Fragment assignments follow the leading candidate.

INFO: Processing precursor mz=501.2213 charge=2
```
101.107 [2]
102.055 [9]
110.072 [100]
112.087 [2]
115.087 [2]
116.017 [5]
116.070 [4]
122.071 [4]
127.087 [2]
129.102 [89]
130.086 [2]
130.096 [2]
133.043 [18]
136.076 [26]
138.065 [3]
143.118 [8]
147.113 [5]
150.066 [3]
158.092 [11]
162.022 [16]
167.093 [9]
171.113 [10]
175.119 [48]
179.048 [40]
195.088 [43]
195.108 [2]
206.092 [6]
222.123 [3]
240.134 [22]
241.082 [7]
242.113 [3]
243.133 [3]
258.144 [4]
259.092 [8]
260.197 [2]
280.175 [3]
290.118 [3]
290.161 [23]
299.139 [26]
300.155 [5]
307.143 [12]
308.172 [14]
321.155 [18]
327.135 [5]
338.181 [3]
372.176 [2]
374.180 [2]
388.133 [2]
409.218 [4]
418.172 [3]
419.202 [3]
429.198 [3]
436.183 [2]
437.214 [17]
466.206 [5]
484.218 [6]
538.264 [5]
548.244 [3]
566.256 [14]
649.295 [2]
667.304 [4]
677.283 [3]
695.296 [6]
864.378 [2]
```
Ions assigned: immonium K (101.11), immonium E (102.06), immonium H (110.07), immonium C(cam) (133.04), internal-GL-CO (143.12), a2 (167.09), internal-GL (171.11), y1 (179.05), b2 (195.09), internal-EK-H2O (240.13), internal-EE-H2O (241.08), internal-LE (243.13), internal-EK (258.14), internal-EE (259.09), a3 (280.18), y2-NH3 (290.12), b3-H2O (290.16), internal-GLE (300.16), y2 (307.14), b3 (308.17), internal-LEE (372.18), internal-EEE (388.13), a4 (409.22), y3-H2O (418.17), b4-H2O (419.20), internal-GLEE (429.20), y3 (436.18), b4 (437.21), a5 (538.26), b5-H2O (548.24), b5 (566.26), a6 (667.30), b6-H2O (677.28), b6 (695.30), y7 (864.38)
Candidates, best first:
- HGLEEEKC[Carbamidomethyl] [99%]
Elemental formula: C40H64N12O16S; Calculated mass: 1000.4284 Da; Precursor error: -0.3 ppm; Intensity explained: 58%; Bonds covered: 7 of 7; Observed mass: 1000.428 Da

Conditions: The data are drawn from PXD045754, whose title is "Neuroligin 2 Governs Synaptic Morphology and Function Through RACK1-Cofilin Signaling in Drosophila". Source organism: Drosophila melanogaster. Sample details: extract: affinity pull-down. Digestion was done with trypsin. The mass spectrometer used was Q Exactive, with HCD as the fragmentation method.